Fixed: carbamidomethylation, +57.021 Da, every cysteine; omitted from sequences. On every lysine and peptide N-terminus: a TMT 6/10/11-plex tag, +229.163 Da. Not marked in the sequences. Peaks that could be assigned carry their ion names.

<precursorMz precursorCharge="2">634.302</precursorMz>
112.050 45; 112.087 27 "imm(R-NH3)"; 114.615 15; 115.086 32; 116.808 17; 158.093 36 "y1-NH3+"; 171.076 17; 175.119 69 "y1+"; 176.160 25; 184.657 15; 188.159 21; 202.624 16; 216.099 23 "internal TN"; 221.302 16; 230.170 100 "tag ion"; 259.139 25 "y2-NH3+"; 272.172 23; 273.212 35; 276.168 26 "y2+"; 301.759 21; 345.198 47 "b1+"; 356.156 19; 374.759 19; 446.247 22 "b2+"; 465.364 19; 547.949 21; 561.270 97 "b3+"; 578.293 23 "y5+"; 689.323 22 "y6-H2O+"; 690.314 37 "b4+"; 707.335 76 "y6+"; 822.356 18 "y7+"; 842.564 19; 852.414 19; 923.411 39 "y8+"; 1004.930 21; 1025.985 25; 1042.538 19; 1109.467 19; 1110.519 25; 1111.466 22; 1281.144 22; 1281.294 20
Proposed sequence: DTN[Deamidated]ESTNTR
How sure: firm, 99%
Chemical formula: C46[13C]4H83N14[15N]O23
Explained intensity: 54%
Bonds covered: 6 of 8
From protein: Transmembrane emp24 domain-containing protein 10 (TMED10, P49755)
Protein positions: 177-185
Taxon: Homo sapiens
Measured neutral mass: 1266.589 Da
Residues the ladder does not order: S5-N7

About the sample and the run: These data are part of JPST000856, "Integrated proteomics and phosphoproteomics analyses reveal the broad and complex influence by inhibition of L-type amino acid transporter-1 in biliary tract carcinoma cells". The specimen is from Homo sapiens. Sample details: strain: KKU-213; material: biliary tract cancer cells; extract: whole proteome. The peptides result from digestion with trypsin. Measured on Q Exactive.